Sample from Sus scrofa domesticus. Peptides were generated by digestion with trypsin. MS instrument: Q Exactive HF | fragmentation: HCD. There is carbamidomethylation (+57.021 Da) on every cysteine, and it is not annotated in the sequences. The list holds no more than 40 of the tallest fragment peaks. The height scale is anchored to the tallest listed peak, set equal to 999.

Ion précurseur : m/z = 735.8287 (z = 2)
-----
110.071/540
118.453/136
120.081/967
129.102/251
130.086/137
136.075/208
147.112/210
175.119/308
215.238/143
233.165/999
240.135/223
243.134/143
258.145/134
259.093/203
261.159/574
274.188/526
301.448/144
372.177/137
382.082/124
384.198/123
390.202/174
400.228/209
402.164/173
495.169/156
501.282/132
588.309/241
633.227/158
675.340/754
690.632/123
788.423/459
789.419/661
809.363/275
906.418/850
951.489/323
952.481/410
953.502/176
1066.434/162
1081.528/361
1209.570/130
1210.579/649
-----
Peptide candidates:
- GSIFCPPCYDVR: 0.99
Modified residues: only the fixed ones
Chemical formula: C64H95N17O19S2
Precursor error: -0.2 ppm
Matched intensity: 27%
Bond coverage: 5 of 11
Annotated peaks: y1 at 175.119, y2 at 274.188, y6 at 809.363, y7 at 906.418, b3 at 258.145, b3-H2O at 240.135, Imm-F at 120.081, Imm-Y at 136.075